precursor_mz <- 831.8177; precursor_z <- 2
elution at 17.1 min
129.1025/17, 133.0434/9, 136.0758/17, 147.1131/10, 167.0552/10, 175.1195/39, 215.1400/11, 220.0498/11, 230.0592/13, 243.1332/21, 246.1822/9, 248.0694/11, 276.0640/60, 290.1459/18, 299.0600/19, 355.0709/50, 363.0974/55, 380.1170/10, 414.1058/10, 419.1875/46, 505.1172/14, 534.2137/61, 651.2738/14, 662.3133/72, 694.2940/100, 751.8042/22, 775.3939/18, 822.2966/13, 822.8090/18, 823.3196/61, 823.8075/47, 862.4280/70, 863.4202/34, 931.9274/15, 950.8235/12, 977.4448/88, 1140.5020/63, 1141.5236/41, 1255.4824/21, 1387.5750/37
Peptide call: C[Carbamidomethyl]DSC[Carbamidomethyl]YDSIKDEDR (probable, 90%)
Mods: carbamidomethylation on C1 and carbamidomethylation on C4
Elemental formula: C64H99N19O29S2
Calculated mass: 1661.6298 Da
Precursor error: -5.4 ppm
Matched intensity: 69%
Protein match: WD repeat and FYVE domain-containing protein 1 (WDFY1, Q8IWB7)
Location: 344-356
Organism: Homo sapiens
Labelled peaks: 133.0434 -> a1; 136.0758 -> immonium Y; 175.1195 -> y1; 248.0694 -> a2; 276.0640 -> b2; 290.1459 -> y2; 363.0974 -> b3; 419.1875 -> y3; 505.1172 -> b4-18; 534.2137 -> y4; 662.3133 -> y5; 694.2940 -> y11(2+); 751.8042 -> y12(2+); 775.3939 -> y6; 822.8090 -> p-18(2+); 823.3196 -> p-17(2+); 862.4280 -> y7; 977.4448 -> y8; 1140.5020 -> y9; 1387.5750 -> y11

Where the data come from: The sample material stems from Homo sapiens. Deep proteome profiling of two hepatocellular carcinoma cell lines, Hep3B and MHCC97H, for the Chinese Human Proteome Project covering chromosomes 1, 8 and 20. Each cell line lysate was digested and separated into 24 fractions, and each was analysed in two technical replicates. Sample conditions: run type: fraction series; strain: Hep3B; material: cells; health: hepatocellular carcinoma; method: Q Exactive, data-dependent LC-MS/MS; fraction: fraction 9. Fragmentation method: HCD.